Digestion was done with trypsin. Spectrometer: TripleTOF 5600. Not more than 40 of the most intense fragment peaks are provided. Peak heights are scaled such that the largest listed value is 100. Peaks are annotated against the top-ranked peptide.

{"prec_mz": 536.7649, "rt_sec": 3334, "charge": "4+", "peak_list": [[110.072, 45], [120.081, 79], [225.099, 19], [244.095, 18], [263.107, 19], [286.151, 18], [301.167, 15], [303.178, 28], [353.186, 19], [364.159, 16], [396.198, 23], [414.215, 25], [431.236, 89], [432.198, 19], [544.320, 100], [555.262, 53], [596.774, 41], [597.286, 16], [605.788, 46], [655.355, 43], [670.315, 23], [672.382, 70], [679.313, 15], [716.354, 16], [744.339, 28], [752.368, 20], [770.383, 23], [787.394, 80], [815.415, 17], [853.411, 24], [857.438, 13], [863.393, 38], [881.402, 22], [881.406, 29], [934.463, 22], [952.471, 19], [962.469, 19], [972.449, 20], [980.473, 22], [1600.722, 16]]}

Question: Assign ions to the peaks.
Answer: {"303.178": "y2", "431.236": "y3", "544.320": "y4", "672.382": "y5", "787.394": "y6", "934.463": "y7", "225.099": "b2", "881.406": "b9", "980.473": "b10", "555.262": "b11²⁺", "605.788": "b12²⁺", "679.313": "b13²⁺", "1600.722": "b15", "286.151": "y2-NH3", "414.215": "y3-NH3", "655.355": "y5-NH3", "770.383": "y6-NH3", "863.393": "b9-H2O", "432.198": "b9-H2O²⁺", "962.469": "b10-H2O", "596.774": "b12-H2O²⁺", "670.315": "b13-H2O²⁺", "853.411": "a9", "244.095": "int DQ", "110.072": "H immonium", "120.081": "F immonium"}

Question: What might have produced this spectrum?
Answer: HSGRPGGMTVETFDQLQQR
Estimated confidence: almost certain